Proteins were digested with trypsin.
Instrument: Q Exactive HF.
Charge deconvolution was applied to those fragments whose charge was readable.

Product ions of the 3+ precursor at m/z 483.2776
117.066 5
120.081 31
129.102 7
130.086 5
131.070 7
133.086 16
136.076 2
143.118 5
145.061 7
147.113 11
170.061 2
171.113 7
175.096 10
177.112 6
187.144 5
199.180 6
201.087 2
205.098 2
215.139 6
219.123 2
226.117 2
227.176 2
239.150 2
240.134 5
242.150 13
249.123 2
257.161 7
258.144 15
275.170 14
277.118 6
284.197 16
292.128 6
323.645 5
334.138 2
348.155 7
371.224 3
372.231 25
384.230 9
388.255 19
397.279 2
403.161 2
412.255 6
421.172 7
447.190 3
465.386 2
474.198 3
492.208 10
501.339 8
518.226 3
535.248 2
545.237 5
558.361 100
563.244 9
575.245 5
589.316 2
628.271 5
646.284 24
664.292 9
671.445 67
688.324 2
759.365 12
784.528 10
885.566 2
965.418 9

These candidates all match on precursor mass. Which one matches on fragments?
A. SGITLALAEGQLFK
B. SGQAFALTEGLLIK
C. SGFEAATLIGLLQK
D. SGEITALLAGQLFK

C, SGFEAATLIGLLQK. A count of matched b and y ions gives 3 for A, 3 for B, 14 for C and 2 for D.

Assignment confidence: 0.99
Explained peaks:
117.07 a2
120.08 Imm-F
129.10 y1-H2O
130.09 y1-NH3
143.12 int. IG-CO
145.06 b2
147.11 y1
171.11 int. IG
187.14 int. TL-CO
199.18 int. LI-CO
201.09 int. EA
205.10 int. GF
215.14 int. TL
227.18 int. LI
242.15 int. LQ
249.12 int. FE-CO
257.16 y2-H2O
258.14 y2-NH3
275.17 y2
277.12 int. FE
284.20 int. LIG
292.13 b3
334.14 int. GFE
348.16 int. FEA
371.22 y3-NH3
388.26 y3
397.28 int. LIGL
403.16 b4-H2O
412.26 int. GLLQ
421.17 b4
474.20 b5-H2O
492.21 b5
501.34 y4
535.25 a6
545.24 b6-H2O
558.36 y5
563.24 b6
646.28 b7-H2O
664.29 b7
671.45 y6
759.37 b8-H2O
784.53 y7
885.57 y8